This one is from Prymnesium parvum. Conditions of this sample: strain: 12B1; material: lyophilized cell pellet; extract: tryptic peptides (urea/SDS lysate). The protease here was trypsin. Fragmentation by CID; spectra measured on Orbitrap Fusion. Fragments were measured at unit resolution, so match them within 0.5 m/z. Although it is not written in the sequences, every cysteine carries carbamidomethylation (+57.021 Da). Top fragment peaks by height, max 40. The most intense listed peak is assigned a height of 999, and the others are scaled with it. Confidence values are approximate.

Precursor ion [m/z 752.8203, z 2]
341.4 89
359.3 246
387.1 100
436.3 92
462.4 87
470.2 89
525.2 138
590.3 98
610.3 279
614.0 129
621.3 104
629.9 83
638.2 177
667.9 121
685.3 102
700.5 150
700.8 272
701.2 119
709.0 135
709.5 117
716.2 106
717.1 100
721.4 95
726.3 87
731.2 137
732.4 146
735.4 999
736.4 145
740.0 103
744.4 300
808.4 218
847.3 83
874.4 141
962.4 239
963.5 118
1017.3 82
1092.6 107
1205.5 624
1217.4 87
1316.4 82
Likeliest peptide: VAEGGEDDDEEALR
Confidence: very high, 99%
Close rivals: n/a
Chemical formula: C59H93N17O29
Backbone bonds with an ion: 8 of 13
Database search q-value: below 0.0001
Neutral mass: 1503.626 Da
Fragment annotation: {"359.3": "y3", "525.2": "b6-18", "667.9": "y12^2", "732.4": "y6", "847.3": "y7", "962.4": "y8", "963.5": "y8 M+1", "1017.3": "b10", "1205.5": "y11", "1217.4": "b12"}